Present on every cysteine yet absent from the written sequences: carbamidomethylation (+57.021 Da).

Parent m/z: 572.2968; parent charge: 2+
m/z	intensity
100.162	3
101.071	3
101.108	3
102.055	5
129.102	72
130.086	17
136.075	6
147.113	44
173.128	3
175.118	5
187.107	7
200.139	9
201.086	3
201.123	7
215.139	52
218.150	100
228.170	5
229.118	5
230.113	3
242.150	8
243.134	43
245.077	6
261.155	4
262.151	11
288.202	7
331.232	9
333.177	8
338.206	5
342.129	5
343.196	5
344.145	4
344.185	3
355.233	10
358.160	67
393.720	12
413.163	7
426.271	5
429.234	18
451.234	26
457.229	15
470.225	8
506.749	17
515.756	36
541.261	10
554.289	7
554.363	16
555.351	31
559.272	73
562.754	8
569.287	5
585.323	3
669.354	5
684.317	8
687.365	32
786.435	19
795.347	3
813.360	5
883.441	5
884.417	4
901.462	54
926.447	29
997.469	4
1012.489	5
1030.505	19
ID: IEDVKPEDAK [near certain, 99%]
Modifications: none | Formula: C49H82N12O19 | Theoretical neutral mass: 1142.5819 Da | Mass error: -2.5 ppm | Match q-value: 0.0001 | From protein: Transmembrane 9 superfamily member (AXG93_2727s1220, A0A176VEY2) | Organism: Marchantia polymorpha | Measured neutral mass: 1142.579 Da | Residues the ladder does not order: P6-E7
Annotated peaks: y2 at 218.150 | y5 at 559.272 | y1-H2O at 129.102 | b3 at 358.160 | y8 at 901.462 | a2 at 215.139 | y1 at 147.113 | b2 at 243.134 | y9^2+ at 515.756 | y6 at 687.365 | b8 at 926.447 | y8^2+ at 451.234 | y7 at 786.435 | y9 at 1030.505 | a4 at 429.234 | y1-NH3 at 130.086 | y9-H2O^2+ at 506.749 | b4 at 457.229 | y7^2+ at 393.720 | y5-H2O at 541.261 | y2-H2O at 200.139 | KPED internal at 470.225 | y3 at 333.177 | PEDA internal at 413.163 | y2-NH3 at 201.123 | ED internal at 245.077 | imm(E) at 102.055 | y9-H2O at 1012.489 | DVK internal at 343.196 | y6-H2O at 669.354 | PED internal at 342.129 | VK internal at 228.170 | EDV internal at 344.145 | b5 at 585.323 | imm(K) at 101.108 | y6^2+ at 344.185

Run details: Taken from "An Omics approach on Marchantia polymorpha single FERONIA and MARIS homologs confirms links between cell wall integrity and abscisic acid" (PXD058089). Source organism: Marchantia polymorpha. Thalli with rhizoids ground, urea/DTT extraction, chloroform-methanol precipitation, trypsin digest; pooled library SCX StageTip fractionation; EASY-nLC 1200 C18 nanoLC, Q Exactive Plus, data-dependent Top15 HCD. Recorded for this sample: run type: fraction series; material: thallus with rhizoids; pooled conditions: Tak-1, Tak-2, Mpfer-1, Mpmri-1; extract: strong cation exchange fractionation; fraction: SCX fraction 5. Digest: trypsin. Precursors were fragmented using HCD; instrument: Q Exactive Plus.